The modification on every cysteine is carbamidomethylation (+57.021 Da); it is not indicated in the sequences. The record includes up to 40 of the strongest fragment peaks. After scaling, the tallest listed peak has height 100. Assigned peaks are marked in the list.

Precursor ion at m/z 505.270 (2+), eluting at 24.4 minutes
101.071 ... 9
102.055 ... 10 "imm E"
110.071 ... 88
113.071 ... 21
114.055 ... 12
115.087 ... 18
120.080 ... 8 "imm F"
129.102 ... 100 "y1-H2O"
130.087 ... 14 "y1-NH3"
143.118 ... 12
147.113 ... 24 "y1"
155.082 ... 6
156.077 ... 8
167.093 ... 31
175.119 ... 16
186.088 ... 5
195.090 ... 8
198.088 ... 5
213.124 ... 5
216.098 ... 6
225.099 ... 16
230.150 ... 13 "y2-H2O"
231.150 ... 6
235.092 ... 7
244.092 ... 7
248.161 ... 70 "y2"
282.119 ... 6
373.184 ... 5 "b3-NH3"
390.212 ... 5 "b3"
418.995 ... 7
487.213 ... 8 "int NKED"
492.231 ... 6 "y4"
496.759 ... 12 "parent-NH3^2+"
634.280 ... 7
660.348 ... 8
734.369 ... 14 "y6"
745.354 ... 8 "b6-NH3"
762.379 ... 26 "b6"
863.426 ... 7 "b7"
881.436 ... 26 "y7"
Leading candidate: KFNKEDTK
How sure: 0.99
Competing matches: none close
PTMs: none
Chemical formula: C44H72N12O15
Share of listed intensity explained: 53%
Backbone bonds with an ion: 6 of 7
Protein: Serpin B3 (SERPINB3, P29508)
Organism: Homo sapiens
Precursor neutral mass: 1008.525 Da
Order taken from the database: E5-D6

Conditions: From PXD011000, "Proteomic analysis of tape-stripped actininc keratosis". Organism: Homo sapiens. Conditions of this sample: material: skin stratum corneum (tape strip); clinical group: normal skin. The proteins had been digested by trypsin. The instrument in this experiment was Q Exactive; ions were fragmented by HCD.